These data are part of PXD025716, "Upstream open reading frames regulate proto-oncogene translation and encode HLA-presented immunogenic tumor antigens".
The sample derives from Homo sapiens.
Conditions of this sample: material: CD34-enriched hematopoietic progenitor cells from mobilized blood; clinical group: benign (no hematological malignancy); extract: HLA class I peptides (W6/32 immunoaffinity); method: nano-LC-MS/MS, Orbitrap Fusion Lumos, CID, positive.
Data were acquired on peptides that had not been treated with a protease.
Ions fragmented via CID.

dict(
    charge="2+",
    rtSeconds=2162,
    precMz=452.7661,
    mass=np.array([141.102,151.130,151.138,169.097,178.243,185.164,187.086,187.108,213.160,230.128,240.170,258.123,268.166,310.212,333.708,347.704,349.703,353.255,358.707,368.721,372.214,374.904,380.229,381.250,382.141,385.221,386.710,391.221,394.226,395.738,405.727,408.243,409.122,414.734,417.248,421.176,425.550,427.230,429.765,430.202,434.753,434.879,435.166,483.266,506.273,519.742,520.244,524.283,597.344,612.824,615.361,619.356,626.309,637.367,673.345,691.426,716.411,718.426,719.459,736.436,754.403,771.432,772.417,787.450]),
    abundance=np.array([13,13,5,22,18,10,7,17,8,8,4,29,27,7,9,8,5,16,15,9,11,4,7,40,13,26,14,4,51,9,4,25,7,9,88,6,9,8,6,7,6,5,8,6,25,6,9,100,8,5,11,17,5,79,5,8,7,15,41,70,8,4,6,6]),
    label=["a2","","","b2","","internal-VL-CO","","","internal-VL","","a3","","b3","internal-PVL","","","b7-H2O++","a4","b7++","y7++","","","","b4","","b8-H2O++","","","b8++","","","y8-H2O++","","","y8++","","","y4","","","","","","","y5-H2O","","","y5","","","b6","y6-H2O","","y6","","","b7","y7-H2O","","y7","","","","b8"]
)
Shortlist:
- APVLPHTAV (prob. 0.99)
Modified residues: none; Theoretical neutral mass: 903.5178 Da; Precursor mass error: -0.2 ppm; Cleavages seen: 8 of 8; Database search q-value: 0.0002; Neutral mass: 903.518 Da